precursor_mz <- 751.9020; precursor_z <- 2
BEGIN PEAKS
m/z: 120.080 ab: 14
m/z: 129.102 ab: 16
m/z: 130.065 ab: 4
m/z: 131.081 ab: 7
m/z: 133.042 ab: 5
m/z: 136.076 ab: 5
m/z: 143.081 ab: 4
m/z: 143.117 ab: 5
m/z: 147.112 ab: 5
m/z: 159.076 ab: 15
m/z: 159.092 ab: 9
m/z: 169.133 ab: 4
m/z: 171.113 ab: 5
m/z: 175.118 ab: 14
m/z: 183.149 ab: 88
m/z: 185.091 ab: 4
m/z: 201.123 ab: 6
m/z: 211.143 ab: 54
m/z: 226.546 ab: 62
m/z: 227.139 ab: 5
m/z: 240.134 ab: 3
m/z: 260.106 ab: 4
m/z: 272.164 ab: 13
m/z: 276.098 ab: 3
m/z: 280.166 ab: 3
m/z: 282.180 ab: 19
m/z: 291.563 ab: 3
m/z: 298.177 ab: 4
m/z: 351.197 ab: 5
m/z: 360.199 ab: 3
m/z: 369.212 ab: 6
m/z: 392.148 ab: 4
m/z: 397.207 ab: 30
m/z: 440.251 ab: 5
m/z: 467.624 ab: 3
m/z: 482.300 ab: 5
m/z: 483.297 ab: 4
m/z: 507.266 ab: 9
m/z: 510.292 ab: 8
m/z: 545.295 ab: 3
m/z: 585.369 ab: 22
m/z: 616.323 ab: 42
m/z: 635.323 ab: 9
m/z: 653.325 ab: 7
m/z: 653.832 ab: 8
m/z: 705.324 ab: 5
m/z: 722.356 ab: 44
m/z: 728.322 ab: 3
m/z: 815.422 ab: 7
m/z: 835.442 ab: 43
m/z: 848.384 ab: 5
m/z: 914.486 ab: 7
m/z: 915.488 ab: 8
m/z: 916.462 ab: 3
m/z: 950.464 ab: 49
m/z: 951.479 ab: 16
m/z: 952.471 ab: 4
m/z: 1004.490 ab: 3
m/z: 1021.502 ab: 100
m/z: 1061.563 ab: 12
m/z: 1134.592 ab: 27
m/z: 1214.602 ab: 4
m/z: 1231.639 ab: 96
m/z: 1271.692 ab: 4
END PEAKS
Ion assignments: 175.118 -> y1 +R, 360.199 -> y3 +NA, 507.266 -> y4 +F, 635.323 -> y5 +Q, 722.356 -> y6 +S, 835.442 -> y7 +I, 950.464 -> y8 +D, 1021.502 -> y9 +A, 1134.592 -> y10 +L, 1231.639 -> y11 +P, 616.323 -> y11^2, 159.076 -> b2 +SA, 369.212 -> b4 +IP, 482.300 -> b5 +L, 705.324 -> y6-17, 1214.602 -> y11-17, 131.081 -> a2, 183.149 -> internal-IP-28, 201.123 -> internal-IS, 211.143 -> internal-IP, 282.180 -> internal-AIP, 397.207 -> internal-PLAD, 510.292 -> internal-PLADI, 120.080 -> Imm-F
Hits:
- SAIPLADISQFNAR 0.99
PTMs: none
Calculated mass: 1501.7889 Da
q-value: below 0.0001
From protein: 2,3,4,5-tetrahydropyridine-2,6-dicarboxylate N-acetyltransferase (dapH, H9UAB1)
Protein's organism: Fervidobacterium pennivorans
Measured neutral mass: 1501.789 Da
Specificity: one end was not made by the enzyme
Residues the ladder does not order: S1-A2, N12-A13

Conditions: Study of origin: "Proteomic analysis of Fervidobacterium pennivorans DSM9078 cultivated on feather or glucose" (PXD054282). Species of origin: Fervidobacterium pennivorans DSM 9078. Sample details: strain: DSM 9078; genome: CP003260. Protease: trypsin. MS used: Orbitrap Exploris 480.